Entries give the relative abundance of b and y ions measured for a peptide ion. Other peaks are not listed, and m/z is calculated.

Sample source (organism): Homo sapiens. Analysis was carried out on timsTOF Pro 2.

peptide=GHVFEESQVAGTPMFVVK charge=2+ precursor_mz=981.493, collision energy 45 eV
294.1561	999	b(3)
345.2496	311	y(3)
441.2245	359	b(4)
492.3181	868	y(4)
570.2671	140	b(5)
623.3585	232	y(5)
699.3097	171	b(6)
720.4113	732	y(6)
786.3417	280	b(7)
821.4590	329	y(7)
878.4804	241	y(8)
914.4003	399	b(8)
949.5176	83	y(9)
1013.4687	298	b(9)
1048.5859	315	y(10)
1084.5059	241	b(10)
1141.5272	88	b(11)
1176.6445	276	y(11)
1242.5750	390	b(12)
1263.6765	228	y(12)
1339.6277	237	b(13)
1392.7191	355	y(13)
1470.6682	184	b(14)
1521.7617	39	y(14)
1668.8302	241	y(15)

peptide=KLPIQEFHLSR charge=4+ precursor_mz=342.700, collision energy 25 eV
262.1510	951	y(2)
330.1848	690	y(5)^2
375.2350	824	y(3)
394.7061	626	y(6)^2
458.7354	880	y(7)^2
512.2939	999	y(4)
659.3624	690	y(5)
788.4050	412	y(6)

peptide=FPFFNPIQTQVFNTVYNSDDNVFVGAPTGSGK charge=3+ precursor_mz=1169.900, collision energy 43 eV
348.1878	306	y(4)
392.1969	259	b(3)
546.2882	999	y(6)
617.3253	349	y(7)
653.3082	438	b(5)
674.3468	625	y(8)
773.4152	501	y(9)
863.4450	391	b(7)
864.3972	489	y(17)^2
913.9314	255	y(18)^2
920.4836	408	y(10)
964.4553	378	y(19)^2
991.5036	404	b(8)
1019.5520	94	y(11)
1092.5513	191	b(9)
1095.0109	234	y(21)^2
1220.6099	174	b(10)
1248.6219	234	y(13)
1319.6783	353	b(11)
1363.6488	94	y(14)
1450.6809	89	y(15)
1564.7238	204	y(16)

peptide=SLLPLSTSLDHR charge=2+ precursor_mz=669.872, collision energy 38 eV
312.1779	625	y(2)
314.2074	520	b(3)
411.2602	356	b(4)
427.2048	410	y(3)
524.3442	351	b(5)
627.3209	301	y(5)
728.3686	876	y(6)
815.4006	575	y(7)
928.4847	347	y(8)
1025.5375	999	y(9)
1027.5670	319	b(10)
1138.6215	192	y(10)